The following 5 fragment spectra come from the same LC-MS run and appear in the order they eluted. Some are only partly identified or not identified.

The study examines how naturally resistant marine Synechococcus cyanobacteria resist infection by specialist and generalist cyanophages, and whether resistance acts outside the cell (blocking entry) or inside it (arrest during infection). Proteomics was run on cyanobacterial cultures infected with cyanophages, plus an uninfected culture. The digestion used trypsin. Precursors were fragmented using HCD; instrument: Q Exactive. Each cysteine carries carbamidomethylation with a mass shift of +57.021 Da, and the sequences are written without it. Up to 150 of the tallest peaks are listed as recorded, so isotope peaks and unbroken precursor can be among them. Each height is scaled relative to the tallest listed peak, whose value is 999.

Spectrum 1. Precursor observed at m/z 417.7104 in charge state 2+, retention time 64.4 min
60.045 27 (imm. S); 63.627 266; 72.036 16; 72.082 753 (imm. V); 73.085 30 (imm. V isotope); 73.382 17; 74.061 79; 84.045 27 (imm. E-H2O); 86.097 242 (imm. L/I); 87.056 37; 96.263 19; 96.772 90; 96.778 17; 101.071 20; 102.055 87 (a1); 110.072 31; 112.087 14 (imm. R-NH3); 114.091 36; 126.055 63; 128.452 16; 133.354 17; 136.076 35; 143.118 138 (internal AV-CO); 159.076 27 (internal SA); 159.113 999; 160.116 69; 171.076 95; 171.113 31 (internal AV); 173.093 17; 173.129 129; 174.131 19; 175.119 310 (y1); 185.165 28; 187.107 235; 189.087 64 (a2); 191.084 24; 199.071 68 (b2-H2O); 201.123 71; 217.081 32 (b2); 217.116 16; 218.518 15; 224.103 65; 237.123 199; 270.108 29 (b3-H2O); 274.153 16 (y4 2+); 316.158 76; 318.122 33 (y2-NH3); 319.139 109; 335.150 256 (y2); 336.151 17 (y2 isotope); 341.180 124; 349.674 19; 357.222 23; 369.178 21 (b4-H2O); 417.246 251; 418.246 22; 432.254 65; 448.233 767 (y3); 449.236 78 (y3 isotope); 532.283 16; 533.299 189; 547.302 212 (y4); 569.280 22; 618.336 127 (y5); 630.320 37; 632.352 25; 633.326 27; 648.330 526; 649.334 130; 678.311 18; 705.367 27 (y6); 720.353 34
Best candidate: ESAVLCR
Probability: 0.95
PTMs: only the fixed ones | Molecular formula: C33H59N11O12S | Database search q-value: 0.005

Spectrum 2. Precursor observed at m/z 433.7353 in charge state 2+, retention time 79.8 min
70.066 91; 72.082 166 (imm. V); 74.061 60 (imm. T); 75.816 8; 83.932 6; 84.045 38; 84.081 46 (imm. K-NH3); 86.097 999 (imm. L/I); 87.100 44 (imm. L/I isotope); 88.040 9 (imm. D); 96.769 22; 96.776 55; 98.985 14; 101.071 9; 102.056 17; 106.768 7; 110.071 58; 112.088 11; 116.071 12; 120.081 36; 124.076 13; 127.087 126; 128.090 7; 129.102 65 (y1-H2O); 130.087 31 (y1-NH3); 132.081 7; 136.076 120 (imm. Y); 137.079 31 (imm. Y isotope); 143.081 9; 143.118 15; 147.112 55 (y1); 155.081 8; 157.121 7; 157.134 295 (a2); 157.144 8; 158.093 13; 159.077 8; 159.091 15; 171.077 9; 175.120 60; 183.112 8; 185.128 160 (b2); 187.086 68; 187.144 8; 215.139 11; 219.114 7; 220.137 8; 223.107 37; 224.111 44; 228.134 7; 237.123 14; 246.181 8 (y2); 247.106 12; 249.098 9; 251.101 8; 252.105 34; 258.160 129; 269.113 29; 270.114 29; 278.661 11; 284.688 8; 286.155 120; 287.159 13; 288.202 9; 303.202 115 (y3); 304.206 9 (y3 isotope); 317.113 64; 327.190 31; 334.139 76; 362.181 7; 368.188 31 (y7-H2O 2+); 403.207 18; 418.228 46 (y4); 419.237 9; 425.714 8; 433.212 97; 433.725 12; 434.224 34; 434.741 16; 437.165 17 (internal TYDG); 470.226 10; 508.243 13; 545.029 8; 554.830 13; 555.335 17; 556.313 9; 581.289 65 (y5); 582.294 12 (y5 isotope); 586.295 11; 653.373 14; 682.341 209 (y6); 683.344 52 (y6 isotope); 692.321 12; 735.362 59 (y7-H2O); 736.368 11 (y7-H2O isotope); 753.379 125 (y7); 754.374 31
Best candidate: LATYDGVK
Probability: 0.95
PTMs: none | Molecular formula: C39H63N9O13 | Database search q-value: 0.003

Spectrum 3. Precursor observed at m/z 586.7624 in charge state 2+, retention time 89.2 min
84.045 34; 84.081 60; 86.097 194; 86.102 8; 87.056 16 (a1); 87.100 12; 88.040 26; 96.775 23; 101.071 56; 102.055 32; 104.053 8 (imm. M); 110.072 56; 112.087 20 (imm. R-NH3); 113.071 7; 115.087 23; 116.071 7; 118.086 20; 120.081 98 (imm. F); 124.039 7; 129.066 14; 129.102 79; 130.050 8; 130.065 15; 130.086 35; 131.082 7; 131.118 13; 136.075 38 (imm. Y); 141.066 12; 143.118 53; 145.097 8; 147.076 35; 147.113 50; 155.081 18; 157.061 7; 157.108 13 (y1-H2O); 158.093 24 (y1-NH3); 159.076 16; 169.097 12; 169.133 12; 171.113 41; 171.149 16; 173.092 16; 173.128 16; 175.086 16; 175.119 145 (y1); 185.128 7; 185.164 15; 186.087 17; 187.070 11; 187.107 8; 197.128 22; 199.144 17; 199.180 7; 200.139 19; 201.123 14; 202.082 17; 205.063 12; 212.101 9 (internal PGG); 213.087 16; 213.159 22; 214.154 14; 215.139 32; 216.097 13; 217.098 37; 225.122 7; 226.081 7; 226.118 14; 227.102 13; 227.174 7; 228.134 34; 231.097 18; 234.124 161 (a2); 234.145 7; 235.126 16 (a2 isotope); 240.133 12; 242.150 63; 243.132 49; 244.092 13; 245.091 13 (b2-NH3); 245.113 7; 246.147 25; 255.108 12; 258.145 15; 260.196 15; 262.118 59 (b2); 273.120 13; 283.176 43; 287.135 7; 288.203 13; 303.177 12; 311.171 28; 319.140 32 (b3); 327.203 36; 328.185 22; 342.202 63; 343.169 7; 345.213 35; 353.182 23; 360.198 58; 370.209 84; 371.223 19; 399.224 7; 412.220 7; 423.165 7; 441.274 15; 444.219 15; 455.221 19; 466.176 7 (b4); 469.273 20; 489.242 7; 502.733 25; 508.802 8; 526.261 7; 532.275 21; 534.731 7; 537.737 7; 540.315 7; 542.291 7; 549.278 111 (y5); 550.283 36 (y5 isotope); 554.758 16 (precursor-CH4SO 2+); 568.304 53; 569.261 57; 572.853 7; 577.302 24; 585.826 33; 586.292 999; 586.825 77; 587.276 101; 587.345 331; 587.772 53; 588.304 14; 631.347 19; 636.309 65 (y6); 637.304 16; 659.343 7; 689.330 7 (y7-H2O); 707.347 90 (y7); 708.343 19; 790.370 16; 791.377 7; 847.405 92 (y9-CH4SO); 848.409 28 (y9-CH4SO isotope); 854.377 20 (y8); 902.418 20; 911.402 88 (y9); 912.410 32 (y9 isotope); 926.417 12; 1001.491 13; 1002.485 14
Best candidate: NFGM(ox)ASPGGYR
Probability: 0.90
PTMs: oxidation on M4 | Molecular formula: C50H73N15O16S | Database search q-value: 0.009

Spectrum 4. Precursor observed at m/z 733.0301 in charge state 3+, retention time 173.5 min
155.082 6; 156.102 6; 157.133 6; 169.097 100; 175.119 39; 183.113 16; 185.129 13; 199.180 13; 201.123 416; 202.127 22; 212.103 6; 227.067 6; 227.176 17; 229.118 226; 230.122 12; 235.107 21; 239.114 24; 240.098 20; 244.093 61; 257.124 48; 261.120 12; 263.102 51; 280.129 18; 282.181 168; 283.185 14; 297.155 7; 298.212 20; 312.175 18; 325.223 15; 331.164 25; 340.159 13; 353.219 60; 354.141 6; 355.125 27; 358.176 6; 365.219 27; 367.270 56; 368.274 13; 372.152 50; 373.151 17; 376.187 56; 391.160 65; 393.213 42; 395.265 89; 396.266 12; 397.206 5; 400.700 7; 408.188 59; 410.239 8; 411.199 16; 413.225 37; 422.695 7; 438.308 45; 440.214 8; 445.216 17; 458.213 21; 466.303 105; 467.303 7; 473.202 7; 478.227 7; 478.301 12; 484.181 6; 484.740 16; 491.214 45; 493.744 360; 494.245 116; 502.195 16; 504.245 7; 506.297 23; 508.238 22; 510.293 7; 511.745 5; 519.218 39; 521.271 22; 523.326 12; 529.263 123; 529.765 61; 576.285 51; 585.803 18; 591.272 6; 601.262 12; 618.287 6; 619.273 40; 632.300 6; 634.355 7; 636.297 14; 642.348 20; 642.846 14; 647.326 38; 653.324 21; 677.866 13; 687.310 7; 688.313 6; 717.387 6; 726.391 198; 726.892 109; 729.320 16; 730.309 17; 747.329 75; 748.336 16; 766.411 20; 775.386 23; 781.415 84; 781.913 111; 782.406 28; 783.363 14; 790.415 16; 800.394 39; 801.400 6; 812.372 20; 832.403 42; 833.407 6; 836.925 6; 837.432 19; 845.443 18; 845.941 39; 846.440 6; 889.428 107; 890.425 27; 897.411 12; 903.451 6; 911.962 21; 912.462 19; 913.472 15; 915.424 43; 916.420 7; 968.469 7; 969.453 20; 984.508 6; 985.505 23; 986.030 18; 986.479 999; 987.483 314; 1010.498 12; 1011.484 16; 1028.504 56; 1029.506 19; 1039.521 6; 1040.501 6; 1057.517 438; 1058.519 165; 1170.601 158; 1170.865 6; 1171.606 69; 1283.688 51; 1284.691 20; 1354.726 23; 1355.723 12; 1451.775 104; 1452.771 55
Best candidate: no peptide assigned

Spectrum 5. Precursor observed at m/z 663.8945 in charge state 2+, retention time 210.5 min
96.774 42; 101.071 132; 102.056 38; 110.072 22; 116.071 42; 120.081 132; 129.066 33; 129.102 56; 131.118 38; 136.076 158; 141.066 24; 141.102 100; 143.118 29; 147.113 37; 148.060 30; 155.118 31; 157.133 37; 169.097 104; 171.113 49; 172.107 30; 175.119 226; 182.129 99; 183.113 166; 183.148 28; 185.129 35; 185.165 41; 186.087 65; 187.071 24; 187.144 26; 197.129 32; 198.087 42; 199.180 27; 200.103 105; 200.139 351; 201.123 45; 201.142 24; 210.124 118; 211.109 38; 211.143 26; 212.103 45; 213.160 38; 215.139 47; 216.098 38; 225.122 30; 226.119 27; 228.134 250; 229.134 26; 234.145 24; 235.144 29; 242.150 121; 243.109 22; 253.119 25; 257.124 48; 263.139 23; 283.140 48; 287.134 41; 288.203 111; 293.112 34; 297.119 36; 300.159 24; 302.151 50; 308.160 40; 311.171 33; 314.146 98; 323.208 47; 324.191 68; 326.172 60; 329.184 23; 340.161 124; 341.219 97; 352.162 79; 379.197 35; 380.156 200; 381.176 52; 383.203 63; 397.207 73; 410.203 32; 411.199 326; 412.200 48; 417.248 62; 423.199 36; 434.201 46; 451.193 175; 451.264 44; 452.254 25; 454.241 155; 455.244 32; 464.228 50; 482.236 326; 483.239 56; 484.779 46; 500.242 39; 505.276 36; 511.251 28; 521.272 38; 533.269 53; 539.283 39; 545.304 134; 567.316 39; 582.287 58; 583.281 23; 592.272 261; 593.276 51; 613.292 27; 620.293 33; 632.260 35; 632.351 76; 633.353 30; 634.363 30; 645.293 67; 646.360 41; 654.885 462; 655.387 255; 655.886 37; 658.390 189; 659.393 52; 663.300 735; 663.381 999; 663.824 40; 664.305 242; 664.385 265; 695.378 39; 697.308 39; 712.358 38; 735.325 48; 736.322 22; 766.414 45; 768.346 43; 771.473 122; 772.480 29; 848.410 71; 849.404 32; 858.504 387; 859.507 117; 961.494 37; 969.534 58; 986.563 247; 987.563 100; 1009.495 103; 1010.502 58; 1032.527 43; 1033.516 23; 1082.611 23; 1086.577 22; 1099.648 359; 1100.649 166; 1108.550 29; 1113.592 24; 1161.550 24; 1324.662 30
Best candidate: no reliable match